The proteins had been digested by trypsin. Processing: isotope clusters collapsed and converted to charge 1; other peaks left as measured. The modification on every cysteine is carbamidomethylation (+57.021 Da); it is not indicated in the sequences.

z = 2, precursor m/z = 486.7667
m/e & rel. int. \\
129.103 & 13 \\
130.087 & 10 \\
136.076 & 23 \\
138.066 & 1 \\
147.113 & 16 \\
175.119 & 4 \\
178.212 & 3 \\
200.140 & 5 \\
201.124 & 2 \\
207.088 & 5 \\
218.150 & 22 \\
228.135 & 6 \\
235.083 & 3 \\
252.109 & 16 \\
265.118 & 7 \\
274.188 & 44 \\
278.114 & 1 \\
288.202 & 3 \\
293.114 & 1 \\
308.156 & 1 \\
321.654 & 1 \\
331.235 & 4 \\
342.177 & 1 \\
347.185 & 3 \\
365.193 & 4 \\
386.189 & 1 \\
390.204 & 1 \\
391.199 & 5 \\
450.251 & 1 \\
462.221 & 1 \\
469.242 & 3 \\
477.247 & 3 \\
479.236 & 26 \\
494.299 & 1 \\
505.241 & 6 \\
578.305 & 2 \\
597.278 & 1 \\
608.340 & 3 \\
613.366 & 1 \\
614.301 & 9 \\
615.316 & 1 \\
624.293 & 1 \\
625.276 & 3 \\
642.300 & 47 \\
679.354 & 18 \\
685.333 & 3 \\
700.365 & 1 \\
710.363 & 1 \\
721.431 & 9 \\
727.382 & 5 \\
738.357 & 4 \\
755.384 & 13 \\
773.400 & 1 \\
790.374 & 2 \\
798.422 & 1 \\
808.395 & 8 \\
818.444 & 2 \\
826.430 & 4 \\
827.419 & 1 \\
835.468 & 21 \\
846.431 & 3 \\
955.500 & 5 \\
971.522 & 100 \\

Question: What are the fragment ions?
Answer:
y1 +K 147.113
y2 +A 218.150
y3 +I 331.235
y4 +Y 494.299
y5 +N 608.340
y6 +L 721.431
y7 +N 835.468
b2 +HN 252.109
b3 +L 365.193
b4 +N 479.236
b5 +Y 642.300
b5++ 321.654
b6 +I 755.384
y1-H2O 129.103
y1-NH3 130.087
y2-H2O 200.140
y2-NH3 201.124
y7-NH3 818.444
b2-NH3 235.083
b3-H2O 347.185
b5-H2O 624.293
b5-NH3 625.276
b6-NH3 738.357
a5 614.301
int NL 228.135
int NY 278.114
int NLN 342.177
int LNY 391.199
int NLNY 505.241
immonium Y 136.076

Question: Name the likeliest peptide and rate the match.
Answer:
* HNLNYIAK (prob. 0.99)

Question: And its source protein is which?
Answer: Cyclin-H (LOC118277920, A0A2H1WI10, Spodoptera frugiperda), residues 26 to 33 (shared; other genes: 1).